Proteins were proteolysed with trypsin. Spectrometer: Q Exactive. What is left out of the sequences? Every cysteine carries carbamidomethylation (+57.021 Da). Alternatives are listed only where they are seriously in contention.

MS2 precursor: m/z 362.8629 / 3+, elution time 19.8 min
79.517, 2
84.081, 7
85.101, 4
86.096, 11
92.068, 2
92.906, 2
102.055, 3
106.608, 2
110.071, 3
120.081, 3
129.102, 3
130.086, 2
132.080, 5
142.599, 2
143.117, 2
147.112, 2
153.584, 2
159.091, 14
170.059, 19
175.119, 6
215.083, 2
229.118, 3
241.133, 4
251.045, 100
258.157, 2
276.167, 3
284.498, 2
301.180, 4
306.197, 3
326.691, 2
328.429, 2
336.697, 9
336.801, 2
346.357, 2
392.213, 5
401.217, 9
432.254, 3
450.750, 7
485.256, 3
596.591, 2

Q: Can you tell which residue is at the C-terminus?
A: Arginine (R)

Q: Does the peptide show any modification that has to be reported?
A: None to report.

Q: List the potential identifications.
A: WVEAVGNRR
Confidence in the match: almost certain
Lower-ranked matches: none found

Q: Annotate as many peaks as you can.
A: 102.055 imm(E), 159.091 imm(W), 175.119 y1+, 258.157 a2+, 301.180 y5++, 336.697 y6++, 392.213 y7-H2O++, 401.217 y7++, 450.750 y8++, 485.256 y4-NH3+

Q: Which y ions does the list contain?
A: y1, y5, y6, y7 and y8.